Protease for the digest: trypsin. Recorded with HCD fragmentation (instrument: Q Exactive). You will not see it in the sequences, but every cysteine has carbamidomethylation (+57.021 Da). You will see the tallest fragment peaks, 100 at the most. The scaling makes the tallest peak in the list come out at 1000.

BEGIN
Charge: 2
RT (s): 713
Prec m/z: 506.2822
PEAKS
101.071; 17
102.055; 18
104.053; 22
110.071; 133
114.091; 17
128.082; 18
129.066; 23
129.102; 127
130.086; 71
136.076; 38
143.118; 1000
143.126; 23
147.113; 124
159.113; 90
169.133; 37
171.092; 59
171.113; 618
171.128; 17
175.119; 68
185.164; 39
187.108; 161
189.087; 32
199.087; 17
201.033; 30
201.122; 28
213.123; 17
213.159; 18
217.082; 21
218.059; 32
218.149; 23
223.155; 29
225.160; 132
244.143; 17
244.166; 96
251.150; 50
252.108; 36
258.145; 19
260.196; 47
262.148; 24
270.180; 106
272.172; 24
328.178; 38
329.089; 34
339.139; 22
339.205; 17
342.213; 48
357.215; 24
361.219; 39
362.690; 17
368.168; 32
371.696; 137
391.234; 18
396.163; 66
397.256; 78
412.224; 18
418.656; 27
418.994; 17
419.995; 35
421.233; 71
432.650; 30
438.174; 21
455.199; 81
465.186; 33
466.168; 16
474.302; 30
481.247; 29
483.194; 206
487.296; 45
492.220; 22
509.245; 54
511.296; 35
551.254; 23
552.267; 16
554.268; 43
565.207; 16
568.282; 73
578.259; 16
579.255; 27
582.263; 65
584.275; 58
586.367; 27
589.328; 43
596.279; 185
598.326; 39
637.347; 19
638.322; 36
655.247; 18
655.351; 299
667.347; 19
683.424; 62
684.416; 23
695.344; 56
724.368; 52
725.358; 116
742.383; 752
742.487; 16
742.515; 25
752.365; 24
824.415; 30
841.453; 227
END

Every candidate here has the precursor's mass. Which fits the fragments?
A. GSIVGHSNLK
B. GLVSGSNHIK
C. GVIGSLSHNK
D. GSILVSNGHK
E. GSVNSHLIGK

B fits best.

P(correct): 0.99
Peak annotations: {"143.118": "a2", "742.383": "y7", "171.113": "b2", "655.351": "y6", "841.453": "y8", "187.108": "internal VS", "371.696": "y7 2+", "110.071": "immonium H", "129.102": "y1-H2O", "147.113": "y1", "725.358": "y7-NH3", "270.180": "b3", "159.113": "internal VS-CO", "397.256": "y3", "130.086": "y1-NH3", "421.233": "y8 2+", "396.163": "internal GSNH", "724.368": "y7-H2O", "251.150": "internal HI", "260.196": "y2", "598.326": "y5", "185.164": "internal LV-CO", "328.178": "y6 2+", "638.322": "y6-NH3", "252.108": "internal NH", "511.296": "y4", "368.168": "b8-NH3 2+", "824.415": "y8-NH3", "223.155": "internal HI-CO", "357.215": "b4", "752.365": "b8", "339.139": "internal SNH", "637.347": "y6-H2O", "213.159": "internal LV", "412.224": "y8-H2O 2+", "362.690": "y7-H2O 2+", "339.205": "b4-H2O"}